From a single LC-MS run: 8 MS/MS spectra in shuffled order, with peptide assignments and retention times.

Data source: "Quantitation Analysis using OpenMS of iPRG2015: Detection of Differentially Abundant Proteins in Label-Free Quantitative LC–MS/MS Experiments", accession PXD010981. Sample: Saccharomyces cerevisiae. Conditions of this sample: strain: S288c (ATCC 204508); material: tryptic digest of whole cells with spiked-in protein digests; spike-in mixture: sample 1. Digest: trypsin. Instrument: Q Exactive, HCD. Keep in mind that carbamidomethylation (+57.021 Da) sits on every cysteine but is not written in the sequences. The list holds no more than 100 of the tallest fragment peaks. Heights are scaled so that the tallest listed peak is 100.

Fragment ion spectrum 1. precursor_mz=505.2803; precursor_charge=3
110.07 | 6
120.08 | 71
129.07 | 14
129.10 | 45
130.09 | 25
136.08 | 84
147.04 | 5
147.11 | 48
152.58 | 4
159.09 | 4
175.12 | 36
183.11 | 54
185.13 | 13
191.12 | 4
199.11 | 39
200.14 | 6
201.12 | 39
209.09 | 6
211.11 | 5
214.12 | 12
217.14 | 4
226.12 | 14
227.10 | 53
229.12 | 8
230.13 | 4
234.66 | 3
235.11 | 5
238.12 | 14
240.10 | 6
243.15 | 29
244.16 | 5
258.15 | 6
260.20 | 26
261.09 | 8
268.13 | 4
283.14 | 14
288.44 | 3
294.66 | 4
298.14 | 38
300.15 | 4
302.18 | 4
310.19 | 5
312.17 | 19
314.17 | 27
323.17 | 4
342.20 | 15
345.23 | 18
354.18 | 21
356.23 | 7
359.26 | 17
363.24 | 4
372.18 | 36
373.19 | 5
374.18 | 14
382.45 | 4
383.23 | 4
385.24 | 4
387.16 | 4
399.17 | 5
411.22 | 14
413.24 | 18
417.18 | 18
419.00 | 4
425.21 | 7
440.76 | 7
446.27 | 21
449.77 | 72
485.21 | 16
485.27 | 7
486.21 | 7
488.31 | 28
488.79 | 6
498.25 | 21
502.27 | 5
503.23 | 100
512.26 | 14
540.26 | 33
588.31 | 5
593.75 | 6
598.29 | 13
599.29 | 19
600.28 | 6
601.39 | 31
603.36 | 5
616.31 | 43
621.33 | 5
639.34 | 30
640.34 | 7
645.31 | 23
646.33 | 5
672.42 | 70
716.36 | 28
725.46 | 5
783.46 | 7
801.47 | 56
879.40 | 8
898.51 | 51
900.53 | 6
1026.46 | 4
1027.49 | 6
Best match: NKEMIPEALEVLK (prob. 99%)
What each peak is:
* 129.10 = y1-18
* 130.09 = y1-17
* 147.11 = y1
* 185.13 = int(AL)
* 199.11 = int(PE-28)
* 201.12 = int(EV-28)
* 209.09 = int(PE-18)
* 211.11 = int(EV-18)
* 226.12 = b2-17
* 227.10 = int(PE)
* 229.12 = int(EV)
* 243.15 = b2
* 260.20 = y2
* 261.09 = int(EM)
* 298.14 = int(PEA)
* 314.17 = int(EAL)
* 342.20 = int(LEV)
* 354.18 = b3-18
* 359.26 = y3
* 372.18 = b3
* 411.22 = int(IPEA)
* 413.24 = int(ALEV)
* 440.76 = y8-18^2
* 449.77 = y8^2
* 485.21 = b4-18
* 486.21 = b4-17
* 488.31 = y4
* 503.23 = b4
* 540.26 = int(PEALE)
* 588.31 = a5
* 598.29 = b5-18
* 599.29 = b5-17
* 601.39 = y5
* 616.31 = b5
* 672.42 = y6
* 783.46 = y7-18
* 801.47 = y7
* 898.51 = y8
tR = 80.2 min

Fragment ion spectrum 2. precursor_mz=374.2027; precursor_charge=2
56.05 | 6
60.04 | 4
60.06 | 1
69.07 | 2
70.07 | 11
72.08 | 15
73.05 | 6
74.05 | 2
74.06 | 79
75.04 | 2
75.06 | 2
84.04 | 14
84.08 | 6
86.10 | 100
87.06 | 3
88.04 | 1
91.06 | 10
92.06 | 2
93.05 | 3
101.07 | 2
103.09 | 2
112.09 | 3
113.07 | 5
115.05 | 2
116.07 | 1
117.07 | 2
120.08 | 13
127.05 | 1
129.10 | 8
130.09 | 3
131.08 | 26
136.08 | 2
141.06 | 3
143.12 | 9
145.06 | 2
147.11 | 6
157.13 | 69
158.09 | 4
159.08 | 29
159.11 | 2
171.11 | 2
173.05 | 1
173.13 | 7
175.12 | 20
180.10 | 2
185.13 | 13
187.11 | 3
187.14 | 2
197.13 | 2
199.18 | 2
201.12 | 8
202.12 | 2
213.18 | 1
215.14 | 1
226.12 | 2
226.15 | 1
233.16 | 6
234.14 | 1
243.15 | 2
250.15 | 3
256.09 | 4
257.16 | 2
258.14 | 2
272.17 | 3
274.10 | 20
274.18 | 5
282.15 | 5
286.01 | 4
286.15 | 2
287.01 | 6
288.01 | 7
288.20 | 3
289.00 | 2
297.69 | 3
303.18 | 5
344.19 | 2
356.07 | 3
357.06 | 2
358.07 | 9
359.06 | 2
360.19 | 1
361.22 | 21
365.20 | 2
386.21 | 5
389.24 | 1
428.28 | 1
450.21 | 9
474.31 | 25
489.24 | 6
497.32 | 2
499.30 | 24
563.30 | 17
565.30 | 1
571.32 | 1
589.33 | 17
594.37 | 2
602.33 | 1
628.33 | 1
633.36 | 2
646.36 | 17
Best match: TGDLSVR (prob. 99%)
What each peak is:
* 60.04 = S immonium
* 72.08 = V immonium
* 74.06 = a1
* 86.10 = L/I immonium
* 88.04 = D immonium
* 112.09 = R-17 immonium
* 131.08 = a2
* 141.06 = b2-18
* 145.06 = int(GD-28)
* 158.09 = y1-17
* 159.08 = b2
* 159.11 = int(SV-28)
* 173.05 = int(GD)
* 173.13 = int(LS-28)
* 175.12 = y1
* 187.11 = int(SV)
* 201.12 = int(LS)
* 256.09 = b3-18
* 257.16 = y2-17
* 274.10 = b3
* 274.18 = y2
* 344.19 = y3-17
* 361.22 = y3
* 365.20 = p-18^2
* 474.31 = y4
* 571.32 = y5-18
* 589.33 = y5
* 628.33 = y6-18
* 646.36 = y6
tR = 26.0 min

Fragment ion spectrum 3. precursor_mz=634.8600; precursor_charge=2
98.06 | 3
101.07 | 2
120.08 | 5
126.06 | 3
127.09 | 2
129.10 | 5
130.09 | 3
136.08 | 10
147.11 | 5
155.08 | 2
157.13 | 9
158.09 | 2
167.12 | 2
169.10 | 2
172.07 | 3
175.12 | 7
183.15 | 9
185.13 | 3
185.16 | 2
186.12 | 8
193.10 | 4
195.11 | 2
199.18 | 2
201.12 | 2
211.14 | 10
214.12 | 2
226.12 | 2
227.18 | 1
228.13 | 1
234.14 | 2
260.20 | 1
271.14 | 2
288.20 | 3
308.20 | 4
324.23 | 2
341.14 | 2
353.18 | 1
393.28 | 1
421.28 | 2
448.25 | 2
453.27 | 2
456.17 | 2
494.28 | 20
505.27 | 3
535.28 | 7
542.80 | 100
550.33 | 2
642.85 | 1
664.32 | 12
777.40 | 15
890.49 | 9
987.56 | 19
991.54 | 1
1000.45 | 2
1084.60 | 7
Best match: AIPPLLESTATR (prob. 99%)
What each peak is:
* 157.13 = a2
* 158.09 = y1-17
* 167.12 = b2-18
* 175.12 = y1
* 183.15 = int(IP-28)
* 185.13 = b2
* 195.11 = int(PP)
* 199.18 = int(LL-28)
* 211.14 = int(IP)
* 227.18 = int(LL)
* 308.20 = int(IPP)
* 324.23 = int(PLL)
* 421.28 = int(IPPL)
* 448.25 = y4
* 453.27 = int(PLLE)
* 494.28 = y9^2
* 535.28 = y5
* 542.80 = y10^2
* 550.33 = int(PPLLE)
* 664.32 = y6
* 777.40 = y7
* 890.49 = y8
* 987.56 = y9
* 1084.60 = y10
tR = 71.3 min

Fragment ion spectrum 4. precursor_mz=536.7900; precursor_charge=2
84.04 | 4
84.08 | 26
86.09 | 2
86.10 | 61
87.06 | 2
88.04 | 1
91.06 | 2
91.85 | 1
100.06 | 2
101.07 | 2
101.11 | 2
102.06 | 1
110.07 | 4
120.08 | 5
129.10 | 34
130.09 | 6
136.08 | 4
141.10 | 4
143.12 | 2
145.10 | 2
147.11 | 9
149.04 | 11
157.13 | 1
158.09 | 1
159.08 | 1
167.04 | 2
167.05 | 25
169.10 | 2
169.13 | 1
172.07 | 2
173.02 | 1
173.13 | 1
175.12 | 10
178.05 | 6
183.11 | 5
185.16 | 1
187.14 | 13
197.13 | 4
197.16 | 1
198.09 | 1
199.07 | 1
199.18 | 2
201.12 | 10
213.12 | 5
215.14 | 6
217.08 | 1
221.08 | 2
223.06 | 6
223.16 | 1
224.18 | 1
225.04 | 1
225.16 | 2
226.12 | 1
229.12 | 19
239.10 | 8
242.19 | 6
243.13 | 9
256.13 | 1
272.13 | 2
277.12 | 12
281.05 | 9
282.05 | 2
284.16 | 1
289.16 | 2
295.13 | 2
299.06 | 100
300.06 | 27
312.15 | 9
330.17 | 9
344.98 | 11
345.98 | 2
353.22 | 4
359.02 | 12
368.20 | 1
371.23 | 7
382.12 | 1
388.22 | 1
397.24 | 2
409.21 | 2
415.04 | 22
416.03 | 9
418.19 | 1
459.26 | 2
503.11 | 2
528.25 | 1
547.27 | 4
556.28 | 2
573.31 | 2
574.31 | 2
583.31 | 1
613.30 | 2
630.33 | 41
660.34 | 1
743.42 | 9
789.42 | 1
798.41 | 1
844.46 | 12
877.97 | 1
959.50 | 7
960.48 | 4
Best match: IDTIGNGLNR (prob. 99%)
What each peak is:
* 86.10 = L/I immonium
* 87.06 = N immonium
* 88.04 = D immonium
* 158.09 = y1-17
* 175.12 = y1
* 201.12 = a2
* 229.12 = b2
* 272.13 = y2-17
* 289.16 = y2
* 312.15 = b3-18
* 330.17 = b3
* 459.26 = y4
* 556.28 = y5-17
* 573.31 = y5
* 613.30 = y6-17
* 630.33 = y6
* 743.42 = y7
* 844.46 = y8
* 959.50 = y9
tR = 44.1 min

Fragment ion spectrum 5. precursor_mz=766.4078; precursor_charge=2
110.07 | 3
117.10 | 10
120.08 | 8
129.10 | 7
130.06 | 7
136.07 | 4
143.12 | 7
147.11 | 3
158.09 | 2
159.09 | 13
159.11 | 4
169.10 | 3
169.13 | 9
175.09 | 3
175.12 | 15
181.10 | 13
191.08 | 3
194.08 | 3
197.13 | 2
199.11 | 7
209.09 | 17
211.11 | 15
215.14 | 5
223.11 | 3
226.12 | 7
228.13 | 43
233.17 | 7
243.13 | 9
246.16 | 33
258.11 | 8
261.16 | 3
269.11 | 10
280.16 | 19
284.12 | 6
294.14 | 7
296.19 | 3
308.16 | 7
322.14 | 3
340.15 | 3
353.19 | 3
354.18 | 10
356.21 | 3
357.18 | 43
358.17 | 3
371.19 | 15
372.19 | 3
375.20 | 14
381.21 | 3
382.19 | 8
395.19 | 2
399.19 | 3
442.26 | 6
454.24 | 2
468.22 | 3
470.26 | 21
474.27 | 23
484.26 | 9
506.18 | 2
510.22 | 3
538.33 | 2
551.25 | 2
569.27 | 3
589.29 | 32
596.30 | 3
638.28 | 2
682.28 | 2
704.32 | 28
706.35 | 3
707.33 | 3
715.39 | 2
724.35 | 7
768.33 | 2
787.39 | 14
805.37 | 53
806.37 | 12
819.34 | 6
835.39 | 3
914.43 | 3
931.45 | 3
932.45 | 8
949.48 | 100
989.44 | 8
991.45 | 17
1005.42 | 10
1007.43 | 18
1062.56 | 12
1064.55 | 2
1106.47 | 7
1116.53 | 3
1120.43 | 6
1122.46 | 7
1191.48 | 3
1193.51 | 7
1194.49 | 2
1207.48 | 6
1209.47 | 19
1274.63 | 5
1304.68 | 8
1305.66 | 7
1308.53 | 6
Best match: VQELIPQQNTSFK (prob. 99%)
What each peak is:
* 120.08 = F immonium
* 129.10 = y1-18
* 147.11 = y1
* 211.11 = b2-17
* 228.13 = b2
* 340.15 = b3-17
* 354.18 = y6-17^2
* 357.18 = b3
* 371.19 = int(QEL)
* 381.21 = y3
* 442.26 = a4
* 468.22 = int(PQQN)
* 470.26 = b4
* 569.27 = int(PQQNT)
* 596.30 = y5
* 706.35 = y6-18
* 707.33 = y6-17
* 724.35 = y6
* 835.39 = y7-17
* 931.45 = y8-18
* 932.45 = y8-17
* 949.48 = y8
* 1062.56 = y9
* 1304.68 = y11
tR = 61.5 min

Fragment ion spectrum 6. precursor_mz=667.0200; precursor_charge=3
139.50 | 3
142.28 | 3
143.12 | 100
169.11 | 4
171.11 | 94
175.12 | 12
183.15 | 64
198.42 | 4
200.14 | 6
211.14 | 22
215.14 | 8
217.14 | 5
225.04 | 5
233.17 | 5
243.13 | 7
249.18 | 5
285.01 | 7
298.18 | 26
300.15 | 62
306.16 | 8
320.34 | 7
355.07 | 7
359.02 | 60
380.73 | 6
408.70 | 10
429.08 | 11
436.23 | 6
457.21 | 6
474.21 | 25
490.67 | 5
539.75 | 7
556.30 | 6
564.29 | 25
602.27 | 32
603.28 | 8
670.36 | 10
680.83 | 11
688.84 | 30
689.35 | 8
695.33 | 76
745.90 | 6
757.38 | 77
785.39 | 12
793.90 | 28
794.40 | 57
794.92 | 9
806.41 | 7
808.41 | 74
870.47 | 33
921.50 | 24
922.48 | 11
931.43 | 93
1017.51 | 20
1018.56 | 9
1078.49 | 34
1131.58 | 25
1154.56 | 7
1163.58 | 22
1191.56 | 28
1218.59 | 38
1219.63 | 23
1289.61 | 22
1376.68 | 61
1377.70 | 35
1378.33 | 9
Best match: GLELPISASNFISNHIMR (prob. 99%)
What each peak is:
* 143.12 = a2
* 171.11 = b2
* 175.12 = y1
* 298.18 = int(PIS)
* 300.15 = b3
* 306.16 = y2
* 556.30 = y4
* 670.36 = y5
* 688.84 = y12^2
* 757.38 = y6
* 785.39 = y14-17^2
* 793.90 = y14^2
* 870.47 = y7
* 1131.58 = y9
* 1218.59 = y10
* 1376.68 = y12
tR = 102.2 min

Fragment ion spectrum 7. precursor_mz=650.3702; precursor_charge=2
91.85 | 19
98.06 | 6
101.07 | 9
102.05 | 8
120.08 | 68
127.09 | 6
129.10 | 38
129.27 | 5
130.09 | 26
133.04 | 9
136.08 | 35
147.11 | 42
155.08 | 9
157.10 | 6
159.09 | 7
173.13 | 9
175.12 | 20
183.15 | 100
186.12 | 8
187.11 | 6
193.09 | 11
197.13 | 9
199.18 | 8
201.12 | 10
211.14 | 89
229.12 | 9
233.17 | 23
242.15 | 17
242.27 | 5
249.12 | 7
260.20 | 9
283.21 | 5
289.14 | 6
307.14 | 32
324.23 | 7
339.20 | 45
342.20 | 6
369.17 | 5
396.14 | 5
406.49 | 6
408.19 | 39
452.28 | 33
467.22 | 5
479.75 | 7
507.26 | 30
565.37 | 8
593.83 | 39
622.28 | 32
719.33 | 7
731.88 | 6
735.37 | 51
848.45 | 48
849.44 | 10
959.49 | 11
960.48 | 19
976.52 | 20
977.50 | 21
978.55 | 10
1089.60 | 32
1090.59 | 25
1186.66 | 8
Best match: LPLQLLDVTCK (prob. 99%)
What each peak is:
* 101.07 = Q immonium
* 129.10 = y1-18
* 130.09 = y1-17
* 133.04 = C(cam) immonium
* 147.11 = y1
* 173.13 = int(VT-28)
* 183.15 = a2
* 201.12 = int(VT)
* 211.14 = b2
* 229.12 = int(LD)
* 242.15 = int(LQ)
* 307.14 = y2
* 324.23 = b3
* 339.20 = int(PLQ)
* 342.20 = int(LLD)
* 408.19 = y3
* 452.28 = b4
* 479.75 = y8-18^2
* 507.26 = y4
* 565.37 = b5
* 593.83 = y10^2
* 622.28 = y5
* 735.37 = y6
* 848.45 = y7
* 959.49 = y8-17
* 976.52 = y8
* 1089.60 = y9
* 1186.66 = y10
tR = 88.4 min

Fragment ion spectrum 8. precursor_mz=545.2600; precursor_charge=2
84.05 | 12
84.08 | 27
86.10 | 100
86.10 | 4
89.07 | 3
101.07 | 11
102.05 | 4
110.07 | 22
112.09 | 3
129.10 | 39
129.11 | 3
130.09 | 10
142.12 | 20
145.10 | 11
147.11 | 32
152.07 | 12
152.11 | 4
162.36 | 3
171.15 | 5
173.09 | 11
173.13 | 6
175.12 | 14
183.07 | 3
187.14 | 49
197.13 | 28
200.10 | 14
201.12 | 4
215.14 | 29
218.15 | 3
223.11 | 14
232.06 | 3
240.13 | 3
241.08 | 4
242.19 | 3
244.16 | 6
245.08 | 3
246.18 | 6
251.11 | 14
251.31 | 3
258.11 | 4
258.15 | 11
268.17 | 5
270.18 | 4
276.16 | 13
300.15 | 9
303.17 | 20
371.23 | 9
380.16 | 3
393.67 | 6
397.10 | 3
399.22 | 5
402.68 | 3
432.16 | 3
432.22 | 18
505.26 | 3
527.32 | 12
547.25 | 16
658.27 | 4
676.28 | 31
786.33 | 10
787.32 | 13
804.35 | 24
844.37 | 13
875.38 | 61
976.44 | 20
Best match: ITAQEDEQR (prob. 99%)
What each peak is:
* 84.05 = E-18 immonium
* 86.10 = L/I immonium
* 101.07 = Q immonium
* 102.05 = E immonium
* 112.09 = R-17 immonium
* 145.10 = int(TA-28)
* 173.09 = int(TA)
* 175.12 = y1
* 187.14 = a2
* 197.13 = b2-18
* 200.10 = int(AQ)
* 215.14 = b2
* 245.08 = int(ED)
* 258.11 = int(QE)
* 268.17 = b3-18
* 303.17 = y2
* 393.67 = y6-18^2
* 402.68 = y6^2
* 432.22 = y3
* 547.25 = y4
* 658.27 = y5-18
* 676.28 = y5
* 786.33 = y6-18
* 787.32 = y6-17
* 804.35 = y6
* 875.38 = y7
* 976.44 = y8
tR = 17.9 min